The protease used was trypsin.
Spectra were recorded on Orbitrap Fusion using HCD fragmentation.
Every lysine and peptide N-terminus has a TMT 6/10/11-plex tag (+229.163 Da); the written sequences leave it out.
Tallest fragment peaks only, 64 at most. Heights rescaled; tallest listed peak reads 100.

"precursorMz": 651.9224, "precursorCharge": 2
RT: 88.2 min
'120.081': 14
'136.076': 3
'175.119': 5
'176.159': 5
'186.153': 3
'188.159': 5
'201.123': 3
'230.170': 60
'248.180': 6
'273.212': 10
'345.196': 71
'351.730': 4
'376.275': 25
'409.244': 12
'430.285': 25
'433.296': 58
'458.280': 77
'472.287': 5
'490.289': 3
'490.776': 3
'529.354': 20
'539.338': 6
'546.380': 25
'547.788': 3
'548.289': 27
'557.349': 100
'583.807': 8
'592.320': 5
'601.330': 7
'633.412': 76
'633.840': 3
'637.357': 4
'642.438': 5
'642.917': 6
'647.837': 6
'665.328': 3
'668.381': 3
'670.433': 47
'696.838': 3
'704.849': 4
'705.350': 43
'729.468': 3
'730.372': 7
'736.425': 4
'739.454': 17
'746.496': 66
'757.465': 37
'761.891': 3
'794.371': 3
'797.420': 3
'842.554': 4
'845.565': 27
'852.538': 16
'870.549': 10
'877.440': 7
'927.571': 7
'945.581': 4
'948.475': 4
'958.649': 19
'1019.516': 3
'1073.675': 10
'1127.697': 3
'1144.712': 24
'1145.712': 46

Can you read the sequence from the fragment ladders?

Since the precursor at m/z 651.9224 has charge 2+, its neutral mass is 1301.830 Da.

Reading the y ions from the C-terminus, with water plus a proton (19.018) as the start:
y1 376.275: +357.257 = K(+229.16)
y2 433.296: +57.021 = G
y3 546.380: +113.084 = L/I
y4 633.412: +87.032 = S
y5 746.496: +113.084 = L/I
y6 845.565: +99.069 = V
y7 958.649: +113.084 = L/I
Remaining mass between the last y ion and MH+: 344.19 = D with the terminal +229.16

Start at 1.007 (a proton) and follow the b series from the N-terminus:
b1 345.196: +344.189 = D with the terminal +229.16
b2 458.280: +113.084 = L/I
b3 557.349: +99.069 = V
b4 670.433: +113.084 = L/I
b5 757.465: +87.032 = S
b6 870.549: +113.084 = L/I
b7 927.571: +57.022 = G
Delta (MH+ - H2O - last b): 357.26 = K(+229.16)

The matching sequence is DLVISIGK, which has a calculated mass of 1301.832 Da. These steps cannot tell L from I.

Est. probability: 99%
Ions assigned: b3 at 557.349, b2 at 458.280, y4 at 633.412, b1 at 345.196, y5 at 746.496, tag ion at 230.170, y2 at 433.296, b4 at 670.433, b5 at 757.465, y6 at 845.565, y1 at 376.275, a2 at 430.285, y3 at 546.380, a3 at 529.354, y7 at 958.649, b5-H2O at 739.454, b6-H2O at 852.538, b6 at 870.549, b7 at 927.571, parent-H2O^2 at 642.917, b3-H2O at 539.338, a4 at 642.438, a6 at 842.554, y5-NH3 at 729.468, int IS at 201.123